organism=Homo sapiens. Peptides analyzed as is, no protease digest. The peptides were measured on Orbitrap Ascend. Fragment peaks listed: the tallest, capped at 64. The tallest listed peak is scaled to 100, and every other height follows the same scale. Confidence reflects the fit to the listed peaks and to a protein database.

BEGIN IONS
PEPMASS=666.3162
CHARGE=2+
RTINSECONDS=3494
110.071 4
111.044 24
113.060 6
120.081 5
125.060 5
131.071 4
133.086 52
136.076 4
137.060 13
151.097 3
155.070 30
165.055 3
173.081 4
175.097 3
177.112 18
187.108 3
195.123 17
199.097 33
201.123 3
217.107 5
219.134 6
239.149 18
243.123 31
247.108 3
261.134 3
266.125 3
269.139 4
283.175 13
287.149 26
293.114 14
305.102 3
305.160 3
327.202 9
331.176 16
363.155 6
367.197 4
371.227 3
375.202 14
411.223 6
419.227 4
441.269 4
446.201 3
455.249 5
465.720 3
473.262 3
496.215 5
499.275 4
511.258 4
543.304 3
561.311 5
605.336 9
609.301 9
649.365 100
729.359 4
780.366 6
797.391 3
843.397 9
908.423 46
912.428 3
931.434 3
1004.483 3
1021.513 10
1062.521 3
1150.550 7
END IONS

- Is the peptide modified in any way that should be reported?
  No, none to report.

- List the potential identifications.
  HQTELGNQLEY (0.99)

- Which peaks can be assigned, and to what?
  908.423 b8
293.114 y2-18
1021.513 b9
609.301 b5
1150.550 b10
780.366 b7
496.215 b4
110.071 imm(H)
136.076 imm(Y)
511.258 b9^2+
266.125 b2
1004.483 b9-17
446.201 b8-17^2+

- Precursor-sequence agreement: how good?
  The deviation from the calculated m/z of 666.3149 is +1.9 ppm.

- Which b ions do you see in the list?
  b2, b4, b5, b7, b8, b9 and b10.

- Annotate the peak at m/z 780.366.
  The peak at m/z 780.366 is b7: the first 7 residues (HQTELGN), charge 1+.

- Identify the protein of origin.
  Serine/threonine-protein kinase TAO2 (TAOK2, Q9UL54), residues 710 to 720.